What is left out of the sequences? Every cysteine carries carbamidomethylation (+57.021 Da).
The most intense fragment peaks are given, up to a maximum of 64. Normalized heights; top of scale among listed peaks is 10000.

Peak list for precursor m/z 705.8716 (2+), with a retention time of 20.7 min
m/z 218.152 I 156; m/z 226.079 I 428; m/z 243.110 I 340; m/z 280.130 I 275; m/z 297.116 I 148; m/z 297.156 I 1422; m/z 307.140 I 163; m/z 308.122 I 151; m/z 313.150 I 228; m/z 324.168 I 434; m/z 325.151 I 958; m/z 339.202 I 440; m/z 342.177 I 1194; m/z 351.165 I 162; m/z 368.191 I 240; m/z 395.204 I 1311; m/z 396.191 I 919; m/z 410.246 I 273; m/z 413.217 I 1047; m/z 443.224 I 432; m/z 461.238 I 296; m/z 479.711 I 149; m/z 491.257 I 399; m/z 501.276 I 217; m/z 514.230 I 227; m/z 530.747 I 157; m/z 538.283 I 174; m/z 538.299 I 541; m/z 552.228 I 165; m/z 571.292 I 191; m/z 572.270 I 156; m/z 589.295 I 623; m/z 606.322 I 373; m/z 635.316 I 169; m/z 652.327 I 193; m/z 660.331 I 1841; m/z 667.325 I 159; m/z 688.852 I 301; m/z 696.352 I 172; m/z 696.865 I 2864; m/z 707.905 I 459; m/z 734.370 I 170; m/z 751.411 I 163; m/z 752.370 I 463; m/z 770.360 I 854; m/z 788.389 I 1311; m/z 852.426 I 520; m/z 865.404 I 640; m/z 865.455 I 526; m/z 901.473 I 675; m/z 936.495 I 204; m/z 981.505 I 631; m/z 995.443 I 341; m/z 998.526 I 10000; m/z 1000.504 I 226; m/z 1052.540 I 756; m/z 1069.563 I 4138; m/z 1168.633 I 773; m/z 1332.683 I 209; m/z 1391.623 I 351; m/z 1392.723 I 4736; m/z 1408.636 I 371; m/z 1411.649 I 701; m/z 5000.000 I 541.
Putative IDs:
  QNVAPLQAQENAK	very high
Mods: none
Chemical formula: C59H99N19O21
Error: +1.7 ppm
Matched intensity: 67%
Precursor neutral mass: 1409.729 Da
Stretches of unproven order: Q1-N2, E10-N11, A12-K13
Annotation: 218.15 [y2], 226.08 [b2-NH3], 243.11 [b2], 324.17 [b3-H2O], 325.15 [b3-NH3], 339.20 [internal-PLQ], 342.18 [b3], 395.20 [b4-H2O], 396.19 [b4-NH3], 413.22 [b4], 443.22 [y4-H2O], 461.24 [y4], 491.26 [y9-NH3++], 538.30 [internal-PLQAQ], 572.27 [y5-NH3], 589.30 [y5], 606.32 [b6-NH3], 660.33 [y6], 696.87 [prec-H2O++], 751.41 [b7], 788.39 [y7], 901.47 [y8], 981.51 [y9-NH3], 998.53 [y9], 1052.54 [y10-NH3], 1069.56 [y10], 1168.63 [y11]

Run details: Species: Adineta vaga. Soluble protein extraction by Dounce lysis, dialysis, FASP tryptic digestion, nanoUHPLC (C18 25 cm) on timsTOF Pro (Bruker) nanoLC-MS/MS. The sample: material: whole animal soluble protein extract. The peptides result from digestion with trypsin. Measured on timsTOF Pro.